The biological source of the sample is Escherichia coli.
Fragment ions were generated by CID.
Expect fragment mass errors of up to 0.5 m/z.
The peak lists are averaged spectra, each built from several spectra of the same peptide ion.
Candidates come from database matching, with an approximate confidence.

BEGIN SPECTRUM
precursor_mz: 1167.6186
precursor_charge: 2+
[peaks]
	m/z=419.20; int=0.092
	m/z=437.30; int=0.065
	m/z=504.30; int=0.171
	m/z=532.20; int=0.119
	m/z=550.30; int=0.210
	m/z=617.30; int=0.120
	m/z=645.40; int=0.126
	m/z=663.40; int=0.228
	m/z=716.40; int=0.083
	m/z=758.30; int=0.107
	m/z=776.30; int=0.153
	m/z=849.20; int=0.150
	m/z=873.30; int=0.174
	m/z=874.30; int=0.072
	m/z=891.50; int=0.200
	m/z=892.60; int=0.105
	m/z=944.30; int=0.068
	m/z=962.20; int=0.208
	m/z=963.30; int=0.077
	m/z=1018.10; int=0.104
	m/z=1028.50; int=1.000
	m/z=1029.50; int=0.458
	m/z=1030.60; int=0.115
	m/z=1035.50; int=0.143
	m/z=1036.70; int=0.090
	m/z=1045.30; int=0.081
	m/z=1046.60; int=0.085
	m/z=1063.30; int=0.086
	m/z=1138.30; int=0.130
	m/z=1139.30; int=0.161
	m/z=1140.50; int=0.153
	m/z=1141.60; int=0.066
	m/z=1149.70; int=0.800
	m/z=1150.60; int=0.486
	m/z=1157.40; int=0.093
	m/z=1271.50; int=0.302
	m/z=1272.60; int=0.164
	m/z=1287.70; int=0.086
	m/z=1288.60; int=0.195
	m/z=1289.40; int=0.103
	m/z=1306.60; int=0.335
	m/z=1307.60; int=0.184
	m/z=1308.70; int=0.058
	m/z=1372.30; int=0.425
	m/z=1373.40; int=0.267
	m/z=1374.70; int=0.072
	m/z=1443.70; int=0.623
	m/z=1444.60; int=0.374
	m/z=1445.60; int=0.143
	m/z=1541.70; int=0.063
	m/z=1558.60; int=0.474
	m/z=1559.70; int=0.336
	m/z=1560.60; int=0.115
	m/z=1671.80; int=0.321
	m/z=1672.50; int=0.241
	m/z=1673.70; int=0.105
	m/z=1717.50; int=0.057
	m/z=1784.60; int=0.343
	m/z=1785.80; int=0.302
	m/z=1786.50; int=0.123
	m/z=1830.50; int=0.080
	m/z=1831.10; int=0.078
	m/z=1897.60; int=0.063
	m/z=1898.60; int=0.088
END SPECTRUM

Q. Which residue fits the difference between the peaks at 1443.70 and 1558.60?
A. The residue matching the gap of 114.90 is aspartate (D), residue mass 115.03.

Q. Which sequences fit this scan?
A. EVAHIIIDATNEPSQVISEIR
Estimated confidence: 99%

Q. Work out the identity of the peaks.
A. 419.20 is b4-H2O+, 437.30 is b4+, 504.30 is y4+, 532.20 is b5-H2O+, 550.30 is b5+, 617.30 is y5+, 645.40 is b6-H2O+, 663.40 is b6+, 716.40 is y6+, 758.30 is b7-H2O+, 776.30 is b7+, 873.30 is b8-H2O+, 874.30 is b8-H2O+ isotope, 891.50 is b8+, 892.60 is b8+ isotope, 944.30 is b9-H2O+, 1018.10 is y18++, 1028.50 is y9+, 1029.50 is y9+ isotope, 1035.50 is a10+, 1063.30 is b10+, 1157.40 is y10+, 1271.50 is y11+, 1272.60 is y11+ isotope, 1288.60 is b12-H2O+, 1289.40 is b12-H2O+ isotope, 1306.60 is b12+, 1307.60 is b12+ isotope, 1372.30 is y12+, 1373.40 is y12+ isotope, 1443.70 is y13+, 1444.60 is y13+ isotope, 1541.70 is y14-NH3+, 1558.60 is y14+, 1559.70 is y14+ isotope, 1671.80 is y15+, 1784.60 is y16+, 1831.10 is b17+

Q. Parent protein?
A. Shikimate kinase 2 (aroL, P0A6E1), residues 145 to 165.

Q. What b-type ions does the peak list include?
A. b4, b5, b6, b7, b8, b10, b12 and b17.

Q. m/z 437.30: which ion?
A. The peak at m/z 437.30 comes from b4+, that is, the first 4 residues (EVAH), charge 1+.

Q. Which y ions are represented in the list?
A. y4, y5, y6, y9, y10, y11, y12, y13, y14, y15, y16 and y18.